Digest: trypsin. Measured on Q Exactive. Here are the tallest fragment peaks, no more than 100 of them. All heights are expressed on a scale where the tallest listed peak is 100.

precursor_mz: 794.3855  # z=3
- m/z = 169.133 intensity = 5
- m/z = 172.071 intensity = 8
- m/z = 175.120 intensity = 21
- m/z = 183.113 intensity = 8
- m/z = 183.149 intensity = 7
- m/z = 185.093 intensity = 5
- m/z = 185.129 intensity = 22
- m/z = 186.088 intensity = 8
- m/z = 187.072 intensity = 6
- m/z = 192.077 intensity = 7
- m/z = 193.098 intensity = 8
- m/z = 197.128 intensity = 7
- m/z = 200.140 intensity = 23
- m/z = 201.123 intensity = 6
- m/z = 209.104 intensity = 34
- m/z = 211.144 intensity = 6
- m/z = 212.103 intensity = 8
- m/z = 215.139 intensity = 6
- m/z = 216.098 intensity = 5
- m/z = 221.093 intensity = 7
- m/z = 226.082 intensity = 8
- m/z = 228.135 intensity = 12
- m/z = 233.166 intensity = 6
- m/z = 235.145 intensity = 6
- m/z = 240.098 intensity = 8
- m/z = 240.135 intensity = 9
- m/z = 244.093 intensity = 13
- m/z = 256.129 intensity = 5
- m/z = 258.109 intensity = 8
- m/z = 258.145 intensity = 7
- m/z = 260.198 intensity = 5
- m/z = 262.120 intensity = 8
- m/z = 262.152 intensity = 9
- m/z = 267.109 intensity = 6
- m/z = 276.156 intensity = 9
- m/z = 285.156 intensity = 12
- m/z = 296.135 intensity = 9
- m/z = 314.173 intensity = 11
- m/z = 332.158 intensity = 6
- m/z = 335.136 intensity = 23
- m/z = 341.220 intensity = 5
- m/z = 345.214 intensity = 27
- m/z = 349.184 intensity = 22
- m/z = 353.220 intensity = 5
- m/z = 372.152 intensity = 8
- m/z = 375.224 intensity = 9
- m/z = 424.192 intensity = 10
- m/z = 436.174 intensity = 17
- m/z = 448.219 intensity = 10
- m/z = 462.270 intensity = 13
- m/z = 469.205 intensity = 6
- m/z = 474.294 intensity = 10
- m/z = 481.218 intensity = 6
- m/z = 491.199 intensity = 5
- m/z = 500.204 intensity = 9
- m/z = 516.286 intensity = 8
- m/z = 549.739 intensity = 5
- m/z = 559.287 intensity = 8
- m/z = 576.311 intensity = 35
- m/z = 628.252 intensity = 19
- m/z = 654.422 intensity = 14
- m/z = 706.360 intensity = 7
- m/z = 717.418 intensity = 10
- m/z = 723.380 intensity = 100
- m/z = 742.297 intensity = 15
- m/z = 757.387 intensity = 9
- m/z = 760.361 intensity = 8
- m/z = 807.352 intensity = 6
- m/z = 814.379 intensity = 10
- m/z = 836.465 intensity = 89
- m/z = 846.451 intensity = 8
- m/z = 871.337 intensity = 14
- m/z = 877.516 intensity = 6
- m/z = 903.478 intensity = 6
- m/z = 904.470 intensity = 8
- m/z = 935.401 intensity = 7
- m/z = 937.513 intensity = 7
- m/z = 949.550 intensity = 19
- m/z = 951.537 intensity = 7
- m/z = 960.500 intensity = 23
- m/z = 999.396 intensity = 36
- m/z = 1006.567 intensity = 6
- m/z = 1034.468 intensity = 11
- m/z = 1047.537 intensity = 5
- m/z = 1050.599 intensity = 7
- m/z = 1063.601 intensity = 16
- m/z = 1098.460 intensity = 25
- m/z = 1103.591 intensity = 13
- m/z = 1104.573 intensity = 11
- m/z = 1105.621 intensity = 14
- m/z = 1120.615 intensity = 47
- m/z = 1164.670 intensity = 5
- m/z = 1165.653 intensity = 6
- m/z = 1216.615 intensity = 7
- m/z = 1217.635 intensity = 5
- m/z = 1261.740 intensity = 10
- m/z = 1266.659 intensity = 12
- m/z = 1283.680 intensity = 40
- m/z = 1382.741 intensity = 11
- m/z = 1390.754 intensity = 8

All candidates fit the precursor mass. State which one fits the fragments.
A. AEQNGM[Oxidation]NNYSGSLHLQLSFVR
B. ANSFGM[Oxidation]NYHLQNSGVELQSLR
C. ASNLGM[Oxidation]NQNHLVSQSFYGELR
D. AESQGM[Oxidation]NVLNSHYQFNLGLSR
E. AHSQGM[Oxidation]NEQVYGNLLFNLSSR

Candidate E: AHSQGM[Oxidation]NEQVYGNLLFNLSSR. The number of matched b and y ions is 3 for A, 2 for B, 1 for C, 2 for D and 24 for E.

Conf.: 99%
Ions assigned: 172.071 [internal-GN], 175.120 [y1+], 183.113 [internal-LS-H2O], 186.088 [internal-QG], 193.098 [internal-YG-CO], 200.140 [internal-QV-CO], 201.123 [internal-LS], 209.104 [b2+], 216.098 [internal-SQ], 221.093 [internal-YG], 226.082 [internal-NE-H2O], 228.135 [internal-QV], 244.093 [internal-NE], 262.120 [internal-FN], 262.152 [y2+], 285.156 [internal-GNL], 296.135 [b3+], 332.158 [y3-NH3+], 335.136 [internal-YGN], 341.220 [internal-NLL], 349.184 [y3+], 372.152 [internal-NEQ], 424.192 [b4+], 436.174 [b8++], 448.219 [internal-QVYG], 462.270 [y4+], 481.218 [b5+], 491.199 [b9-H2O++], 500.204 [b9++], 549.739 [b10++], 559.287 [y5-NH3+], 576.311 [y5+], 628.252 [b6+], 706.360 [y6-NH3+], 723.380 [y6+], 742.297 [b7+], 836.465 [y7+], 871.337 [b8+], 935.401 [b9-CH4SO+], 949.550 [y8+], 999.396 [b9+], 1034.468 [b10-CH4SO+], 1063.601 [y9+], 1098.460 [b10+], 1103.591 [y10-NH3+], 1120.615 [y10+], 1266.659 [y11-NH3+], 1283.680 [y11+], 1382.741 [y12+]
Likely also present: AADGTALAGLKTHLKGPTGVVIGYDDPVLPTK/4 at m/z 794.69, with 258.109 [b3+], 345.214 [y3+], 654.422 [y6+], 1047.537 [y9+]